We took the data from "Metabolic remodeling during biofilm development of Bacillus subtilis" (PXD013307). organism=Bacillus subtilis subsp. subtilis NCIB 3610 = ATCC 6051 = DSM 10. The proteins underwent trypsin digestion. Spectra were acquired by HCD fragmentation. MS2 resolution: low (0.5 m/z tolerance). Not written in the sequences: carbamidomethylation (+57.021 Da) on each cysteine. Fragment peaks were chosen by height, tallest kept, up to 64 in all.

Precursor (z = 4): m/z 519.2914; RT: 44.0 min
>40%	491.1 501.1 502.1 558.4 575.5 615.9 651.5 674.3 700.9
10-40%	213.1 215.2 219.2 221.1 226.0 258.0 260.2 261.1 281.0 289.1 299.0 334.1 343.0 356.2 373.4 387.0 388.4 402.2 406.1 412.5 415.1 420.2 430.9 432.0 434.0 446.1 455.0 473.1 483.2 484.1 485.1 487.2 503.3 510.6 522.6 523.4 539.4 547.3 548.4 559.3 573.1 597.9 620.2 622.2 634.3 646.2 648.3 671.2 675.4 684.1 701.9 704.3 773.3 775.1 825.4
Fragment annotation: 373.4 is y6 2+ | 558.4 is y10 2+ | 615.9 is y11 2+ +D | 651.5 is y12 2+ +A | 700.9 is y13 2+ +V | 575.5 is b5 | 674.3 is b6 +V | 675.4 is b6 isotope
Best hit: RLAAYVVADAAIDTAELRR (0.99)
Formula: C90H152N28O28; Matched intensity: 29%; Organism: Bacillus subtilis; Order taken from the database: R1-Y5, A10-D13, T14-R19